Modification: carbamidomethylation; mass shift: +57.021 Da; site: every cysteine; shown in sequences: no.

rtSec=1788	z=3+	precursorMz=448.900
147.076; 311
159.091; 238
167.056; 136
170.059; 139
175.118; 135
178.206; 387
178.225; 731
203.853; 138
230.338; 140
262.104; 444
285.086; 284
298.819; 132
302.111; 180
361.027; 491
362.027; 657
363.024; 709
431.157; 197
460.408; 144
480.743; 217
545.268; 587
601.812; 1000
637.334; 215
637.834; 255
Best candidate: AALEK(+114.04)EREER [99%]
Mods: a diglycine remnant of ubiquitin on K5; Theoretical neutral mass: 1343.6793 Da; Bonds covered: 5 of 9; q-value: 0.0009
Ions assigned:
601.812 y_8++
545.268 y_7++
637.834 y_9++ isotope
480.743 y_6++
637.334 y_9++
175.118 y_1

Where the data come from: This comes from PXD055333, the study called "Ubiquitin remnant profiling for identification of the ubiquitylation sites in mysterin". Derived from Homo sapiens. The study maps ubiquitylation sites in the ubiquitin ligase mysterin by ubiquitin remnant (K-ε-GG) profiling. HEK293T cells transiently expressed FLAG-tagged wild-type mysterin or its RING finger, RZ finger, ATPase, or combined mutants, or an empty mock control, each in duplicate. Sample conditions: strain: HEK293T; material: cells; genotype: mysterin wild type overexpression; extract: K-ε-GG ubiquitin remnant peptide enrichment. Digested with trypsin. Fragmentation by HCD; spectra measured on Orbitrap Fusion Lumos.